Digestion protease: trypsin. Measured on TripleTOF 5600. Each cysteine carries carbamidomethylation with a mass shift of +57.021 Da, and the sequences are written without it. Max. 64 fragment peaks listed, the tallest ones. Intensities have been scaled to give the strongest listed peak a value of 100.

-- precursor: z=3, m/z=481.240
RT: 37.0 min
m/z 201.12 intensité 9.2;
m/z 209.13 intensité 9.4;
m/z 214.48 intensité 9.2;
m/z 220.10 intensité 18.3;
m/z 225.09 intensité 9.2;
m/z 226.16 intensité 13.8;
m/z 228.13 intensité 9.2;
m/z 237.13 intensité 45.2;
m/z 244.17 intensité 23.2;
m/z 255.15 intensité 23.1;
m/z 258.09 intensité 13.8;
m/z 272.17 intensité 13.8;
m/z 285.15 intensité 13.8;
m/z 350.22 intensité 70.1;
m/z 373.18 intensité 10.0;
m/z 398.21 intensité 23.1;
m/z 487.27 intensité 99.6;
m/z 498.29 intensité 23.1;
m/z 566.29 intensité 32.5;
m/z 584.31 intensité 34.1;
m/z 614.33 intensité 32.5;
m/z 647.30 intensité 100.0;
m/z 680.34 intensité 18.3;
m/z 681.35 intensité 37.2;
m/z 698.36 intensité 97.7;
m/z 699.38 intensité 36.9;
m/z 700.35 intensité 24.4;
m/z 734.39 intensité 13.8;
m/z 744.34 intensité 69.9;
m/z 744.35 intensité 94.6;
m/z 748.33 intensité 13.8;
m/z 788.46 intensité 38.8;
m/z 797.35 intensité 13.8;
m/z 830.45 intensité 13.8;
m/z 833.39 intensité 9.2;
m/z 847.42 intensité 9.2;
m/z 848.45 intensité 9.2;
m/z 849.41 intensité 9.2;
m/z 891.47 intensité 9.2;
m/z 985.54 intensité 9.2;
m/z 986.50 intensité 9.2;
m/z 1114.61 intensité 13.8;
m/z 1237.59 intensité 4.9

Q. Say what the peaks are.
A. 272.17 (y2 +PR), 487.27 (y4 +SQ), 647.30 (y5 +C), 744.35 (y6 +P), 237.13 (b2 +VH), 350.22 (b3 +L), 584.31 (b5 +FS), 698.36 (b6 +N), 398.21 (b7 2+ +P), 255.15 (y2-NH3), 680.34 (b6-H2O), 258.09 (int(PC))

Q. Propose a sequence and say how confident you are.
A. VHLFSNPCSQPR (very strong, 99%)

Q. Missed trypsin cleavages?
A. Zero.

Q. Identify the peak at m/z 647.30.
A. For m/z 647.30, the assignment is y5: the last 5 residues (CSQPR), charge 1+.

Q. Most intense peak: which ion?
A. Peak at m/z 647.30, assigned y5: the last 5 residues (CSQPR), charge 1+.